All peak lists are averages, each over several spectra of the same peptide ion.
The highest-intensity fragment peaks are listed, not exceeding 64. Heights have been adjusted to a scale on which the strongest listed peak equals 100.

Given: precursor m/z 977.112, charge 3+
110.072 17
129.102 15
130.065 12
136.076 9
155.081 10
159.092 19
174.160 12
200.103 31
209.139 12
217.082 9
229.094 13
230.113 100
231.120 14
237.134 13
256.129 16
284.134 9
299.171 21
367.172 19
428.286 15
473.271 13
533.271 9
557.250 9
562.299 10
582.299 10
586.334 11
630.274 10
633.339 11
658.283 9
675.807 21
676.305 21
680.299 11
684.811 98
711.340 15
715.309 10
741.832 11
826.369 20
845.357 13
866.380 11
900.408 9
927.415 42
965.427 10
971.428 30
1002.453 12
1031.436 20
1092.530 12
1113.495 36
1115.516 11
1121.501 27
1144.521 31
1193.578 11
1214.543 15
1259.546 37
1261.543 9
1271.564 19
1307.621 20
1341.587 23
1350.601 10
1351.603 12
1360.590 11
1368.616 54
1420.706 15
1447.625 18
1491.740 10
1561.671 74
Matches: {"HVFNGM(ox)GYDGDNISPHLAWDDVPAGTK": "possible"}
Ions assigned:
110.07 imm. H
129.10 y1-H2O
136.08 imm. Y
159.09 imm. W
209.14 a2
237.13 b2
473.27 y5
927.42 b17-NH3 2+
971.43 b18 2+
1113.50 b20-NH3 2+
1341.59 b25 2+

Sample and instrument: The material is from Escherichia coli. Which fragmentation method? HCD.